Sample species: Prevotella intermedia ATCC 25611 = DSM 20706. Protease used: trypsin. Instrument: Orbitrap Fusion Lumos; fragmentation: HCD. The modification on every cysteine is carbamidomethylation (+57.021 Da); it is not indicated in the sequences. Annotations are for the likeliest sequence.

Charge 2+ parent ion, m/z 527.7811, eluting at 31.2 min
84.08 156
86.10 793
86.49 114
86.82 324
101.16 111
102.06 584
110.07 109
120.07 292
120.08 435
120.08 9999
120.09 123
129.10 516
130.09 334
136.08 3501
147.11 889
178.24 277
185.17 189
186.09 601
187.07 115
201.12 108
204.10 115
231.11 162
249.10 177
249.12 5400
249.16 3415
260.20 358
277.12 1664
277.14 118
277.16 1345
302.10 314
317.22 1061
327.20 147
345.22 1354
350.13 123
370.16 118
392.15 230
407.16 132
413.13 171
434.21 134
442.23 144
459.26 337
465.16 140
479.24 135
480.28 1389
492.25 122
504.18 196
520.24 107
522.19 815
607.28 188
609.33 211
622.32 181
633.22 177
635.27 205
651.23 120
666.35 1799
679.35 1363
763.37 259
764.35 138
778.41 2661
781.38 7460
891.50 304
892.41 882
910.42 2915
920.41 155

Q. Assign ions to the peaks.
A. 84.08 [imm K-NH3], 86.10 [imm L/I], 129.10 [y1-H2O], 130.09 [y1-NH3], 136.08 [imm Y], 147.11 [y1], 249.16 [a2], 277.16 [b2], 327.20 [y3-H2O], 345.22 [y3], 434.21 [int VGYN], 442.23 [y4-NH3], 459.26 [y4], 622.32 [y5], 679.35 [y6], 778.41 [y7], 891.50 [y8]

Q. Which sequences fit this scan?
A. YLVGYNPTK (99%)

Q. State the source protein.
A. Por secretion system protein (CLI71_05985, A0A2A6EFE2), residues 40 to 48; the same sequence is also encoded elsewhere (other genes: 13).

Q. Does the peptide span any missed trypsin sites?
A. No.

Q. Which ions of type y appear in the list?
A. y1, y3, y4, y5, y6, y7 and y8.

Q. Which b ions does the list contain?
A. b2.